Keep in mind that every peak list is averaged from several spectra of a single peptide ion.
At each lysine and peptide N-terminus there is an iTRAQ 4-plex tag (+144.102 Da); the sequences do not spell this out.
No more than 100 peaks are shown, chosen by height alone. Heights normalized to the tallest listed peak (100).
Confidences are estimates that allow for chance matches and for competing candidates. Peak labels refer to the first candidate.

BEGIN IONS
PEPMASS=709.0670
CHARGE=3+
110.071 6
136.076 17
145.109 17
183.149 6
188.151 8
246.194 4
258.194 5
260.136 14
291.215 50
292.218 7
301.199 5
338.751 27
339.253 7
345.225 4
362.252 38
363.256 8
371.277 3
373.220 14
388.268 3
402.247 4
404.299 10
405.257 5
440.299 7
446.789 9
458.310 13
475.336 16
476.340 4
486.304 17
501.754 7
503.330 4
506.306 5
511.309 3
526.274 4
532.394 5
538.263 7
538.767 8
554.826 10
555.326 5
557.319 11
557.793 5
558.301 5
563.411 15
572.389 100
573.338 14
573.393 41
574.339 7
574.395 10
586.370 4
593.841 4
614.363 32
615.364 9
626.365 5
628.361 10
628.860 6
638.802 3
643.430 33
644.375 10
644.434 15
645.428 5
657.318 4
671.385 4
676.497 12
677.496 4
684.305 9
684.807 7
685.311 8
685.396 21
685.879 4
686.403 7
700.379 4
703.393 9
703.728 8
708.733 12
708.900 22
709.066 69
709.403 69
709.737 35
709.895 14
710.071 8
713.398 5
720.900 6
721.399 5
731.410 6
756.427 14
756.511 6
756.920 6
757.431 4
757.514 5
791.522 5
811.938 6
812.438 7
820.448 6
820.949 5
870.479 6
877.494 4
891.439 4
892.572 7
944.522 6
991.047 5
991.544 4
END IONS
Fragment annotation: 145.109 -> whole tag | 260.136 -> b1 | 291.215 -> y1 | 292.218 -> y1 isotope | 338.751 -> y3++ | 339.253 -> y3++ isotope | 345.225 -> a2 | 373.220 -> b2 | 446.789 -> y5++ | 458.310 -> a3 | 486.304 -> b3 | 511.309 -> y6++ | 554.826 -> y7++ | 555.326 -> y7++ isotope | 563.411 -> y2 | 586.370 -> a4 | 614.363 -> b4 | 615.364 -> b4 isotope | 628.361 -> y8++ | 628.860 -> y8++ isotope | 676.497 -> y3 | 677.496 -> y3 isotope | 685.396 -> b5 | 686.403 -> b5 isotope | 703.393 -> precursor-NH3+++ | 703.728 -> precursor-NH3+++ isotope | 709.066 -> precursor+++ | 709.403 -> precursor+++ isotope | 709.737 -> precursor+++ 2nd isotope | 710.071 -> precursor+++ 3rd isotope | 720.900 -> y10++ | 721.399 -> y10++ isotope | 791.522 -> y4 | 811.938 -> y12-NH3++ | 812.438 -> y12-NH3++ isotope | 820.448 -> y12++ | 820.949 -> y12++ isotope | 870.479 -> b7 | 892.572 -> y5
Matches:
* DLLQAANFSETDIKK (99%)
Elemental formula: C86[13C]9H157N22[15N]3O29
Explained intensity: 48%
Bonds covered: 13 of 14
Order not fixed by the main ion series: A6-N7

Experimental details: Sample from Plasmodium falciparum. Frag. method: HCD.